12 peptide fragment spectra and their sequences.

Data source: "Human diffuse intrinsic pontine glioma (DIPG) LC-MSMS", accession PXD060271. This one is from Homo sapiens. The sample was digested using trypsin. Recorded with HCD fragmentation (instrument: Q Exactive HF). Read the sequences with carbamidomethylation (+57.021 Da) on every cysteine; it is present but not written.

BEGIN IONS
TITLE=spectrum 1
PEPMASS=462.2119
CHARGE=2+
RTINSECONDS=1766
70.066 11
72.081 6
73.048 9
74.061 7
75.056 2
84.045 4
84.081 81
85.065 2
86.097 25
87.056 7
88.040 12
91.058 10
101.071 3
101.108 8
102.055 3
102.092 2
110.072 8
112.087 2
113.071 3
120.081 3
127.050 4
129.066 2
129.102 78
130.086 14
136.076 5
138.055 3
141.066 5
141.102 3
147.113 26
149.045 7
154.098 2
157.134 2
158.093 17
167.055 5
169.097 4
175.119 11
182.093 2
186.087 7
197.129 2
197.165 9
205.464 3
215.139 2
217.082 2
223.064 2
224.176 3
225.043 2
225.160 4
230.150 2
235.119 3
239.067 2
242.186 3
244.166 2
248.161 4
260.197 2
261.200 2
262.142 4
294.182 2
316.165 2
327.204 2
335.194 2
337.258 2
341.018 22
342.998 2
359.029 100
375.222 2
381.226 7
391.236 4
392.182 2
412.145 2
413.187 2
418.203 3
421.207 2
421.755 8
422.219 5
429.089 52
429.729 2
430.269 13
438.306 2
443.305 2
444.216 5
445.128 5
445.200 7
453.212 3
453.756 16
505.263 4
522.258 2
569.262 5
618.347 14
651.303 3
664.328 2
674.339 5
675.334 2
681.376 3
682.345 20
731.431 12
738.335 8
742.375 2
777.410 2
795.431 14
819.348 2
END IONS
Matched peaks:
mz,ion
84.05,imm. E-H2O
84.08,imm. K-NH3
86.10,imm. L/I
87.06,a1
88.04,imm. D
101.11,imm. K
102.06,imm. E
129.10,y1-H2O
130.09,y1-NH3
147.11,y1
158.09,a2
186.09,b2
262.14,y2
375.22,y3
522.26,y4
651.30,y5
674.34,y6-CH4SO
738.34,y6
Interpretation: NASEM(ox)IDK [good, 90%]

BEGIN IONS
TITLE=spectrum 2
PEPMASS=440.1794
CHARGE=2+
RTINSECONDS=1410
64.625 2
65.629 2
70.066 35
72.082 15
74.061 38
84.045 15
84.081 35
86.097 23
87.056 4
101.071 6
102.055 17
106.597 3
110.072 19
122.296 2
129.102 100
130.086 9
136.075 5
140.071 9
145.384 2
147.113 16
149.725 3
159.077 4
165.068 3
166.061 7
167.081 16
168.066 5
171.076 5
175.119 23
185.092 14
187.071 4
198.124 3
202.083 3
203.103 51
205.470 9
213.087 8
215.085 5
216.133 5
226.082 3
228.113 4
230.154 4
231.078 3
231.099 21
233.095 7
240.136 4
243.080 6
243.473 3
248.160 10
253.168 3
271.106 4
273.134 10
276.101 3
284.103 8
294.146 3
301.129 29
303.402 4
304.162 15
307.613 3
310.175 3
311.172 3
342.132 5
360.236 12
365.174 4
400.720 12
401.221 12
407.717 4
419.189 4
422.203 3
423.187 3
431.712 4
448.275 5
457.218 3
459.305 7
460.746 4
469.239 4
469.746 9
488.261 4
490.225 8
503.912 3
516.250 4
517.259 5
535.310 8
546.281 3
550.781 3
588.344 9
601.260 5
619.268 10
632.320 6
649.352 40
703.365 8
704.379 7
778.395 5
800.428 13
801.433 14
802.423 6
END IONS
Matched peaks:
mz,ion
84.05,imm. E-H2O
102.06,a1
175.12,y1
233.10,a2
243.08,b2-H2O
301.13,y5-H2O^2
304.16,y2
419.19,y3
490.23,y4
601.26,y5-H2O
619.27,y5
Interpretation: EMEADER [good, 90%]

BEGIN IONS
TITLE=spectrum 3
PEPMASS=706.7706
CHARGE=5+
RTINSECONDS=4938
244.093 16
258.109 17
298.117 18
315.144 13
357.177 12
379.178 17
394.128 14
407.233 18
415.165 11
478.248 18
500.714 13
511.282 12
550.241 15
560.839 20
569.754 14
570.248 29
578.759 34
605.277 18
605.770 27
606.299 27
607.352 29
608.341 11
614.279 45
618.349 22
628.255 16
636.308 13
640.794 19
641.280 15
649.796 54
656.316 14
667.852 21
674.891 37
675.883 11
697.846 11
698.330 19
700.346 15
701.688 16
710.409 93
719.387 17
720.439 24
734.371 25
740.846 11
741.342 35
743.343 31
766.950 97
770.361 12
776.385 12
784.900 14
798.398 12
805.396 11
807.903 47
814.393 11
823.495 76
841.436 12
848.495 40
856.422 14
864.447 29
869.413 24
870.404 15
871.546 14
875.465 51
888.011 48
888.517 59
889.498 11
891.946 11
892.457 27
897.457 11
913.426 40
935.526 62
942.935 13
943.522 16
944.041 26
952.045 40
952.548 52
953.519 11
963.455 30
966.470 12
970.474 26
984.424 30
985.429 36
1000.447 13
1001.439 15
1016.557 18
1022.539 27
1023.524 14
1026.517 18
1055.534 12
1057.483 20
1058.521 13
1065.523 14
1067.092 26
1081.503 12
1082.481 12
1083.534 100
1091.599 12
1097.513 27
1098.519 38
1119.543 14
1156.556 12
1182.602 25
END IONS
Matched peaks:
mz,ion
258.11,internal-AAD
315.14,b9^3
357.18,b7^2
500.71,b10^2
550.24,b11^2
560.84,y9^2
569.75,b12-H2O^2
570.25,b12-NH3^2
578.76,b12^2
605.28,b13-H2O^2
605.77,b13-NH3^2
614.28,b13^2
618.35,y10^2
640.79,b14-H2O^2
641.28,b14-NH3^2
649.80,b14^2
674.89,y11^2
710.41,y12^2
740.85,b16-H2O^2
741.34,b16-NH3^2
766.95,y13^2
823.50,y14^2
869.41,b18-H2O^2
888.01,y15^2
888.52,y7-H2O
889.50,y7-NH3
942.94,b19^2
943.52,y16-NH3^2
952.05,y16^2
952.55,y16^2 M+1
1016.56,y17^2
1067.09,y18^2
1082.48,b11-NH3
Interpretation: QAPHHAADDGVGAAVTEQELLALDTIRPEHVLR [firm, 99%]

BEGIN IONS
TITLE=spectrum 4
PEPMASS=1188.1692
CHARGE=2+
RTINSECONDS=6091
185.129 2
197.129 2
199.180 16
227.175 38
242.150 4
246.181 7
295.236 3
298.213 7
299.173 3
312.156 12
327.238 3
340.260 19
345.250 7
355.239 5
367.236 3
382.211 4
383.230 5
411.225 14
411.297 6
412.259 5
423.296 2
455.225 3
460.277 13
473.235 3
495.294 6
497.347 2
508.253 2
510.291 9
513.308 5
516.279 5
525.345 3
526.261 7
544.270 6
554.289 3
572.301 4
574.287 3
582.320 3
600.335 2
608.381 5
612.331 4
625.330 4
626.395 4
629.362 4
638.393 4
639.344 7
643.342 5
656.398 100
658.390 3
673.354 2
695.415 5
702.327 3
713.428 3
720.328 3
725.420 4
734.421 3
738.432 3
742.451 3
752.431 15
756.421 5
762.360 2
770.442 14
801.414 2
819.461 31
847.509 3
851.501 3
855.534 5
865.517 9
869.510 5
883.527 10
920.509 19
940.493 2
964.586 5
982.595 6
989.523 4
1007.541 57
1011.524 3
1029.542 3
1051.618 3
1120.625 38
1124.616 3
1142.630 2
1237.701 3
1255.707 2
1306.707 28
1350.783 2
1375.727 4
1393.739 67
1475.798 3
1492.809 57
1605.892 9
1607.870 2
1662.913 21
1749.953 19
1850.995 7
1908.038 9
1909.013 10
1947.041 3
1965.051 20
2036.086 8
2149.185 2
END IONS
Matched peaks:
mz,ion
185.13,internal-LA
197.13,internal-PV
199.18,a2
227.18,b2
242.15,internal-LAG
246.18,y2
298.21,internal-LLA
299.17,internal-LAGG
312.16,internal-PVD
327.24,y3-H2O
340.26,b3
345.25,y3
411.23,internal-PVDV
411.30,b4
460.28,y4
497.35,a6
510.29,internal-PVDVV
525.35,b6
608.38,b7-H2O
626.40,b7
638.39,y6-H2O
656.40,y6
695.42,b8-H2O
713.43,b8
742.45,a9
752.43,b9-H2O
770.44,b9
819.46,y7
855.53,a10
865.52,b10-H2O
883.53,b10
920.51,y8
964.59,b11-H2O
982.60,b11
989.52,y9-H2O
1007.54,y9
1051.62,b12-H2O
1120.63,y10
1237.70,b13-H2O
1255.71,b13
1306.71,y11
1350.78,b14-H2O
1375.73,y12-H2O
1393.74,y12
1492.81,y13
1605.89,y14
1662.91,y15
1749.95,y16
1851.00,y17
1947.04,y19-H2O
1965.05,y19
2036.09,y20
Interpretation: LLLAGGTSGIVSWLSTYPVDVVK [firm, 99%]

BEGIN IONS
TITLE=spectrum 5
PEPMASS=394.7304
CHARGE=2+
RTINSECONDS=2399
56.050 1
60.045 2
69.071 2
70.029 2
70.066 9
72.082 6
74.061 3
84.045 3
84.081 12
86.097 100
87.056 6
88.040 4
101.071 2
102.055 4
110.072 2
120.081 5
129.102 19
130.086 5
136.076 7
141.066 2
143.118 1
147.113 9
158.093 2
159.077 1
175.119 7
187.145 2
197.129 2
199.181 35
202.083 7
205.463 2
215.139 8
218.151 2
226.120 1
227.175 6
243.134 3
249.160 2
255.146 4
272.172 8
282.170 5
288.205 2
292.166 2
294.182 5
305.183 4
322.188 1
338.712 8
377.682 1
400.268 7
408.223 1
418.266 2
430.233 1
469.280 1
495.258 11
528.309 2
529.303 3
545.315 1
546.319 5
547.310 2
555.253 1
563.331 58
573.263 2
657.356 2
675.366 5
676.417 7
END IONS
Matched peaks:
mz,ion
60.05,imm. S
84.05,imm. E-H2O
84.08,imm. K-NH3
86.10,imm. L/I
101.07,imm. Q
102.06,imm. E
129.10,y1-H2O
130.09,y1-NH3
147.11,y1
215.14,a2
218.15,y2
243.13,b2
305.18,y3
418.27,y4
528.31,y5-H2O
529.30,y5-NH3
546.32,y5
657.36,y6-H2O
675.37,y6
Interpretation: LEQLSAK [firm, 99%]

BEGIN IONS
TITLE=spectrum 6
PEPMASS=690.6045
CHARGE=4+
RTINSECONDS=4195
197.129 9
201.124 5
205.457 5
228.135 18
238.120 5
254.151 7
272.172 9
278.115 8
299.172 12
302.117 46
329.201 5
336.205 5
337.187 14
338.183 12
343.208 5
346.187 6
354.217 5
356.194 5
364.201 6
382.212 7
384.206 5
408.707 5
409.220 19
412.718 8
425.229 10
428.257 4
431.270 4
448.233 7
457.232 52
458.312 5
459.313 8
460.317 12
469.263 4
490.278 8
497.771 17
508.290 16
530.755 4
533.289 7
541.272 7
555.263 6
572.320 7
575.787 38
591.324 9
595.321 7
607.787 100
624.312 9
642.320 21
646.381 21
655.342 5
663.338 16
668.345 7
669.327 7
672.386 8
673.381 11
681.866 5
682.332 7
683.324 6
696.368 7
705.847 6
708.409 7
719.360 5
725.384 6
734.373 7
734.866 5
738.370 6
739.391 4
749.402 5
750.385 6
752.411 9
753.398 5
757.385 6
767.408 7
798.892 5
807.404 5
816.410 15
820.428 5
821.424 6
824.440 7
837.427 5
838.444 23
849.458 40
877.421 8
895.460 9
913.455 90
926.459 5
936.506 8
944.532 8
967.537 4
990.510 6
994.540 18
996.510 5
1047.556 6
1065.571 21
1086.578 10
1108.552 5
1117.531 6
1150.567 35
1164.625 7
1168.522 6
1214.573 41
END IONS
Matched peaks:
mz,ion
197.13,internal-PV
228.14,internal-VQ
254.15,internal-GPV
272.17,y2
299.17,b3
302.12,internal-PGM(ox)
338.18,b4-H2O
343.21,y3
356.19,b4
382.21,internal-VQGP
408.71,y7^2
448.23,y8-H2O^2
457.23,y8^2
530.76,y9^2
541.27,b7
572.32,y5
575.79,y11-CH4SO^2
607.79,y11^2
624.31,b8-H2O
642.32,b8
705.85,y13^2
719.36,y6
752.41,y7-CH4SO
816.41,y7
820.43,b10-H2O
821.42,b10-NH3
838.44,b10
849.46,y8-CH4SO
895.46,y8-H2O
913.46,y8
994.54,b12
1047.56,b13-H2O
1065.57,b13
1117.53,y10
1150.57,y11-CH4SO
1164.63,b14
1214.57,y11
Interpretation: AVQGGGATPVVGAVQGPVPGM(ox)PPM(ox)TQAPR [firm, 99%]

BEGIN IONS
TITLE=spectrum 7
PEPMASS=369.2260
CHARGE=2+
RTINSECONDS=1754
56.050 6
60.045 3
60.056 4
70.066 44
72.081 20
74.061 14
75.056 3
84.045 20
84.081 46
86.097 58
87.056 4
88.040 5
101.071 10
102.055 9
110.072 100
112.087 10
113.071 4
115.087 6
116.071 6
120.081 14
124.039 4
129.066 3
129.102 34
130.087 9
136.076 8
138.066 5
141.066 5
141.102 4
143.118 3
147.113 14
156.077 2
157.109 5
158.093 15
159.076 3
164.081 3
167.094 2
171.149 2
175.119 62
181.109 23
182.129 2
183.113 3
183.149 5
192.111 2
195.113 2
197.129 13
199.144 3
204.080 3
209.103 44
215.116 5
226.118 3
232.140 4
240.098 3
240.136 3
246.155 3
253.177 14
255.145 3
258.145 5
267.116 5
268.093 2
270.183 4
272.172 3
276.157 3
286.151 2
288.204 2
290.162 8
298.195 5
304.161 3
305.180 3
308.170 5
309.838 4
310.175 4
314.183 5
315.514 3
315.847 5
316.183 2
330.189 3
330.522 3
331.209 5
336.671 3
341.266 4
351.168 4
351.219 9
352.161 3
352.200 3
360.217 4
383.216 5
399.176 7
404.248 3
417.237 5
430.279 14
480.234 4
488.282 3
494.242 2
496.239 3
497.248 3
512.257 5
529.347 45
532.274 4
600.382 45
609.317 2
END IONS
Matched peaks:
mz,ion
72.08,imm. V
110.07,imm. H
112.09,imm. R-NH3
157.11,y1-H2O
158.09,y1-NH3
171.15,internal-VV-CO
175.12,y1
181.11,a2
199.14,internal-VV
209.10,b2
215.12,y2-NH3
232.14,y2
270.18,internal-AVV
290.16,b3-H2O
308.17,b3
314.18,y3-NH3
331.21,y3
360.22,precursor-H2O^2
430.28,y4
529.35,y5
600.38,y6
Interpretation: HAVVVGR [firm, 99%]

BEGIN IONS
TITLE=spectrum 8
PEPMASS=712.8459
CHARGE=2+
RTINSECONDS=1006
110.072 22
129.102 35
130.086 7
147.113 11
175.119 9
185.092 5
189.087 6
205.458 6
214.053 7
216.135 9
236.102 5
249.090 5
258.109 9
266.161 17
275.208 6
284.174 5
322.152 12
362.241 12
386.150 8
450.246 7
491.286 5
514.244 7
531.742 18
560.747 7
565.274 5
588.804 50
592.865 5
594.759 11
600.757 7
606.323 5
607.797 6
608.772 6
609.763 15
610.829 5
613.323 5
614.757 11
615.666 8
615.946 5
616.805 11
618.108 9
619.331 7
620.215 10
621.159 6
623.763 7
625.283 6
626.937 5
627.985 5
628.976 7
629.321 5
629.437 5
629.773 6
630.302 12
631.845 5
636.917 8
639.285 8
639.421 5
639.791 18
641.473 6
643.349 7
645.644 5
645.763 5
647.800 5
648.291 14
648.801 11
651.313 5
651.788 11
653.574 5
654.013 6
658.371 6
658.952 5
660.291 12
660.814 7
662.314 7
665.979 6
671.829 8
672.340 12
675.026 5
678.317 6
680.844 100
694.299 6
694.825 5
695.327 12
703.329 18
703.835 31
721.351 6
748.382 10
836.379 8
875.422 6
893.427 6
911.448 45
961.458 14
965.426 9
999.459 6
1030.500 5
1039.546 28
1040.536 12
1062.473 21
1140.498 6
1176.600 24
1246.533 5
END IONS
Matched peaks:
mz,ion
110.07,imm. H
129.10,y1-H2O
130.09,y1-NH3
147.11,y1
185.09,b2-CH4SO
249.09,b2
275.21,y2
322.15,b3-CH4SO
362.24,y3
386.15,b3
450.25,b4-CH4SO
491.29,y4
514.24,b4
588.80,y9^2
639.79,b10^2
660.29,b5-NH3
662.31,y10^2
680.84,precursor-CH4SO^2
703.84,precursor-H2O^2
748.38,y6
893.43,y7-H2O
911.45,y7
999.46,b8-CH4SO
1039.55,y8
1176.60,y9
Interpretation: TM(ox)HKYEQESKK [firm, 99%]

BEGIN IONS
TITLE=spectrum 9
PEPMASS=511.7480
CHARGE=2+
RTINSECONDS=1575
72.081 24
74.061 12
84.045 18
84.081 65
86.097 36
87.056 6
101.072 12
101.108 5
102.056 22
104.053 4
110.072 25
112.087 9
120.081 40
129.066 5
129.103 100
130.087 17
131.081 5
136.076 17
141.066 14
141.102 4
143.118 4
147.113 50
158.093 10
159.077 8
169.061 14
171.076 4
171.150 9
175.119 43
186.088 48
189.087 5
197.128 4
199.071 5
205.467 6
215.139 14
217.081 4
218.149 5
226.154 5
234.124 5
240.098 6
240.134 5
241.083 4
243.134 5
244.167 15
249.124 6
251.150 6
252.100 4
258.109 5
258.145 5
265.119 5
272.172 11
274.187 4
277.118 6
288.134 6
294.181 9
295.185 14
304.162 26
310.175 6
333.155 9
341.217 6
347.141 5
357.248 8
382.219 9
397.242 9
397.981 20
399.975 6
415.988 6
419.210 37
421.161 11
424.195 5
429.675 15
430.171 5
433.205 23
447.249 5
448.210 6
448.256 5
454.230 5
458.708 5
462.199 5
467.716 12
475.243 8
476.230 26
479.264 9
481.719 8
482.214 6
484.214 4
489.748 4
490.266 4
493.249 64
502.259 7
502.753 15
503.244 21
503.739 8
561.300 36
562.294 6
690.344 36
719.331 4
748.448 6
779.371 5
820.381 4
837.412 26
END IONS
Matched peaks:
mz,ion
84.05,imm. E-H2O
84.08,imm. K-NH3
87.06,imm. N
101.11,imm. K
102.06,imm. E
112.09,imm. R-NH3
120.08,imm. F
158.09,a2
169.06,b2-NH3
175.12,y1
186.09,b2
304.16,y2
333.16,b3
419.21,y6^2
433.21,y3
462.20,b4
467.72,y7-NH3^2
476.23,y7^2
561.30,y4
690.34,y5
719.33,b6
820.38,y6-NH3
837.41,y6
Interpretation: ANFEKEER [firm, 99%]

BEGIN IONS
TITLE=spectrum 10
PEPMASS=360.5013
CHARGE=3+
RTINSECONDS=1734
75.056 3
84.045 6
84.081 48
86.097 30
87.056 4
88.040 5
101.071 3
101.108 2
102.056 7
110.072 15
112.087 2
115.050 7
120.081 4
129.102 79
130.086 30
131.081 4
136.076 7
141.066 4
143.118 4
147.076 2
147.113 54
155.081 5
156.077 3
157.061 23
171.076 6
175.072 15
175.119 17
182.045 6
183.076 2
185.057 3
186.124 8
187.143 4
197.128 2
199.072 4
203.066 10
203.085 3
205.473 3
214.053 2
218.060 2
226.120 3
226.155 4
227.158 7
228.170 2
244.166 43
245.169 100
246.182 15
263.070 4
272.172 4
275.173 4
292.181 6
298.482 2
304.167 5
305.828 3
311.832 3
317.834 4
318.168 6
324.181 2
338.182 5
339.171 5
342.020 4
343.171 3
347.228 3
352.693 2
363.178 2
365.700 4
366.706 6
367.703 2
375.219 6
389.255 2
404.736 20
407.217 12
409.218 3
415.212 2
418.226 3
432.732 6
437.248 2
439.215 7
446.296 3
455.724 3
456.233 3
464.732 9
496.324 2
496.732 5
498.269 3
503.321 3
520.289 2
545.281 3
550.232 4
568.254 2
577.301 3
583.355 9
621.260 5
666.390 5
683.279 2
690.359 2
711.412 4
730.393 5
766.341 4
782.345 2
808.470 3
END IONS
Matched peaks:
mz,ion
84.08,imm. K-NH3
86.10,imm. L/I
88.04,imm. D
101.11,imm. K
110.07,imm. H
129.10,y1-H2O
130.09,y1-NH3
147.11,y1
175.07,a2
185.06,b2-H2O
203.07,b2
228.17,y2-H2O
246.18,y2
292.18,y5^2
338.18,internal-SHL
365.70,y6^2
407.22,y7-CH4SO^2
437.25,internal-SHLV
439.22,y7^2
464.73,y8-CH4SO^2
496.32,y4
496.73,y8^2
583.36,y5
666.39,y6-CH4SO
730.39,y6
Interpretation: SDM(ox)M(ox)SHLVK [firm, 99%]

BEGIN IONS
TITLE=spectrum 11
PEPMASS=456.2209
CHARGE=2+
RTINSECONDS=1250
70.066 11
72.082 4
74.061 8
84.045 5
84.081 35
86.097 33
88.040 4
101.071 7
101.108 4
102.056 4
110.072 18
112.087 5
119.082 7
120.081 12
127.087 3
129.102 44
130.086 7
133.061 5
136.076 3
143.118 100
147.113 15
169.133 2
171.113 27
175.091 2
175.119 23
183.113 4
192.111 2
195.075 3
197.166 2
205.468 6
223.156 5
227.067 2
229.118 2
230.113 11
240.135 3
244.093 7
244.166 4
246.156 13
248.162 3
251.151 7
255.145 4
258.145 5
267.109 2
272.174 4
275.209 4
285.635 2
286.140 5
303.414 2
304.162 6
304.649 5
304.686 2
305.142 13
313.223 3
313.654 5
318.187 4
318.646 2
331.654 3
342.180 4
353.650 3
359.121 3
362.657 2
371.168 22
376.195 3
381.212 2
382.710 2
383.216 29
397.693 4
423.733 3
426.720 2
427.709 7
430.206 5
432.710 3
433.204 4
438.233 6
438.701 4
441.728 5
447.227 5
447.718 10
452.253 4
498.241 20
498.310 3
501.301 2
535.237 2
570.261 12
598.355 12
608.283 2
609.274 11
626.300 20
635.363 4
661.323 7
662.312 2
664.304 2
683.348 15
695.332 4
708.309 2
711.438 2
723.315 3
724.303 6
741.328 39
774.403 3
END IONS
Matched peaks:
mz,ion
84.05,imm. Q-NH3
86.10,imm. L/I
88.04,imm. D
101.07,imm. Q
110.07,imm. H
112.09,imm. R-NH3
143.12,a2
171.11,b2
175.12,y1
229.12,internal-LD
244.09,internal-DQ
246.16,y2
258.15,a3
286.14,b3
304.65,y5-H2O^2
305.14,y5-NH3^2
313.65,y5^2
359.12,internal-DQD
362.66,y6-NH3^2
371.17,y6^2
383.22,y3
427.71,y7^2
498.24,y4
609.27,y5-NH3
626.30,y5
723.32,y6-H2O
724.30,y6-NH3
741.33,y6
Interpretation: GLDQDHAR [firm, 99%]

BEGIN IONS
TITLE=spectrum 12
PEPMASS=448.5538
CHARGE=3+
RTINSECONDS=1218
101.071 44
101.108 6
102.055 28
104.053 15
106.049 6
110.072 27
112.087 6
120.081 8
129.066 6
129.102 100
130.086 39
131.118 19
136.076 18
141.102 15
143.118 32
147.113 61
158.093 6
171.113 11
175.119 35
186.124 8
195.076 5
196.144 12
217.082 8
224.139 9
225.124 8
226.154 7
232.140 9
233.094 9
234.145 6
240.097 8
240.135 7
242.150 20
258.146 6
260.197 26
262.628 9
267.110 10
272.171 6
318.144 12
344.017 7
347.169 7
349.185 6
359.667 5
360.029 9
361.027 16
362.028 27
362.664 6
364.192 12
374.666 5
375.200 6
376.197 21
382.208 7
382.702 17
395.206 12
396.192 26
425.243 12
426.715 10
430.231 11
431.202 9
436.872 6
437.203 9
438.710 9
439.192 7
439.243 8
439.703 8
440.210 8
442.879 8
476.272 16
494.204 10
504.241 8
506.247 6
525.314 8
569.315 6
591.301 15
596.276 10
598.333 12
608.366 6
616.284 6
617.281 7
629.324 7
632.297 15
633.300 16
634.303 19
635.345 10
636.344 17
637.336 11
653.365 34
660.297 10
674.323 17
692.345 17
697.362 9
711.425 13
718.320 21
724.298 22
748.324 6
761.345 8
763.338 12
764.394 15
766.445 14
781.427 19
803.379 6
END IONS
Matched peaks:
mz,ion
101.07,imm. Q
101.11,a1
102.06,imm. E
110.07,imm. H
129.10,y1-H2O
130.09,y1-NH3
147.11,y1
240.14,b2-H2O
258.15,b2
260.20,y2
262.63,b4^2
318.14,b5-NH3^2
395.21,b3
442.88,precursor-NH3^3
476.27,y4
591.30,y5
634.30,b5-H2O
692.35,y6
803.38,y7-NH3
Interpretation: KEHEQTDSEIK [firm, 99%]